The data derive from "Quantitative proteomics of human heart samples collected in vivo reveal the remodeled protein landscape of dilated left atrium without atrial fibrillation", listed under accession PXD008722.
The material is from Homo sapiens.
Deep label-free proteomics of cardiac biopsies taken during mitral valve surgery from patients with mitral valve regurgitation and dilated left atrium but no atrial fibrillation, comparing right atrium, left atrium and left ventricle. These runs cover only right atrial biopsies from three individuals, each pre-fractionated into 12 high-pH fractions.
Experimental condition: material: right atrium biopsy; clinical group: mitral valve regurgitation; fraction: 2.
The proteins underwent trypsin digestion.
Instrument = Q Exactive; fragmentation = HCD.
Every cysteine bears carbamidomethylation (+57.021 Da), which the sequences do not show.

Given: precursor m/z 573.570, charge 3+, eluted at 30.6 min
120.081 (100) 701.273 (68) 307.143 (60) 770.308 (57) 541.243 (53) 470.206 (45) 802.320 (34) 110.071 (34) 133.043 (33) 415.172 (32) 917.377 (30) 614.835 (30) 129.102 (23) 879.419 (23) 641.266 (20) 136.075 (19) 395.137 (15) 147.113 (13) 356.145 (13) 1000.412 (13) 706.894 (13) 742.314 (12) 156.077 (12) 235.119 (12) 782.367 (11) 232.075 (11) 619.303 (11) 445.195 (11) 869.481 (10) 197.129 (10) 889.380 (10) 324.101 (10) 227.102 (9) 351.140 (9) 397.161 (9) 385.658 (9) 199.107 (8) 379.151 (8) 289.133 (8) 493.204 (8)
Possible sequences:
  SW(+3.99)HPEEFTCAYCK, probability 0.85
Molecular formula: C75H103N19O24S2
Explained intensity: 85%
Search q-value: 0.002
Source protein: LIM domain-binding protein 3 (LDB3, O75112)
Protein positions: 569-581
Measured neutral mass: 1717.688 Da
Assigned peaks: {"y1": 147.113, "y2": 307.143, "y3": 470.206, "y4": 541.243, "y5": 701.273, "y5²⁺": 351.140, "y6": 802.320, "b3": 415.172, "b5": 641.266, "b6": 770.308, "b6²⁺": 385.658, "b7": 917.377, "y1-H2O": 129.102, "y2-H2O": 289.133, "b3-H2O": 397.161, "b8-H2O": 1000.412, "a6": 742.314, "a7": 889.380, "int. PE-CO": 199.107, "int. PE": 227.102, "int. CA": 232.075, "int. HP": 235.119, "int. YC": 324.101, "int. PEE": 356.145, "int. CAY": 395.137, "int. HPEE": 493.204, "imm H": 110.071, "imm F": 120.081, "imm C(cam)": 133.043, "imm Y": 136.075}